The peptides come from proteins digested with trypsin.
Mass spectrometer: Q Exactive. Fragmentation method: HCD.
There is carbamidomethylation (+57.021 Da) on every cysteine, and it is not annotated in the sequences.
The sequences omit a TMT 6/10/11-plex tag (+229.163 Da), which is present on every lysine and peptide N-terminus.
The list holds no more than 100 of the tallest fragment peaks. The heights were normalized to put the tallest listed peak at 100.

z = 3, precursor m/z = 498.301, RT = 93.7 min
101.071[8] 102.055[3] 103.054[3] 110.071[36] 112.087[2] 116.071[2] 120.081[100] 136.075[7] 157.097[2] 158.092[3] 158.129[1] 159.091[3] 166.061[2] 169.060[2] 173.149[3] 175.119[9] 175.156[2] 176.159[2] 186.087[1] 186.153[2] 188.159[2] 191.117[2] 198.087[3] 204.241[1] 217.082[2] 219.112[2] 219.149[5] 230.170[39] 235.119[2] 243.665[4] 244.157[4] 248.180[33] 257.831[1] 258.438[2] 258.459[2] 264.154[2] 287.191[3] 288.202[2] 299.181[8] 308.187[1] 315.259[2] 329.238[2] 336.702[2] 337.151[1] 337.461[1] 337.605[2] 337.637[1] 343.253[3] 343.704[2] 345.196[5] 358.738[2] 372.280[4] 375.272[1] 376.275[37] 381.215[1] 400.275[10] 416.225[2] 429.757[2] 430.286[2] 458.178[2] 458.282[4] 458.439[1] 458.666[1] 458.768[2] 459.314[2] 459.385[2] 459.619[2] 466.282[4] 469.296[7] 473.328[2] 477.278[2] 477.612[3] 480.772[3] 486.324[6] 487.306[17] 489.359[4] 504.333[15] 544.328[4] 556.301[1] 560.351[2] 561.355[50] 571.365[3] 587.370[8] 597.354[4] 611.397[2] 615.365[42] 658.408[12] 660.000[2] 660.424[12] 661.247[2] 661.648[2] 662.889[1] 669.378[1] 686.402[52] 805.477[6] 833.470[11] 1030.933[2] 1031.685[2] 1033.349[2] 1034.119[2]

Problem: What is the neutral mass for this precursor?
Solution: Taking the proton mass 1.00728 off the m/z and then multiplying by 3 gives 1491.881 Da.

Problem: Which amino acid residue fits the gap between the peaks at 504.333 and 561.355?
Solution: With a residue mass of 57.021, glycine (G) matches the gap of 57.022.

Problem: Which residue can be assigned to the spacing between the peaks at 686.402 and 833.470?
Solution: They sit 147.068 apart, and that matches phenylalanine (F) (residue mass 147.068).

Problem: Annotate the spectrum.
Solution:
101.071 → immonium Q
120.081 → immonium F
157.097 → internal-VG
158.092 → internal-GQ-CO
186.087 → internal-GQ
191.117 → internal-AF-CO
219.112 → internal-AF
230.170 → intact tag
244.157 → y2-NH3++
287.191 → b1+
372.280 → a2+
376.275 → y1+
400.275 → b2+
459.314 → a3+
469.296 → b3-H2O+
486.324 → y2-H2O+
487.306 → b3+
504.333 → y2+
544.328 → y3-NH3+
561.355 → y3+
587.370 → a4+
597.354 → b4-H2O+
615.365 → b4+
658.408 → a5+
660.424 → y4+
669.378 → b5-NH3+
686.402 → b5+
805.477 → a6+
833.470 → b6+

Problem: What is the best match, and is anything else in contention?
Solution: GLSQAFVGQK - confident

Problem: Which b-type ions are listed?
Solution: b1, b2, b3, b4, b5 and b6.

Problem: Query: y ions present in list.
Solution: y1, y2, y3 and y4.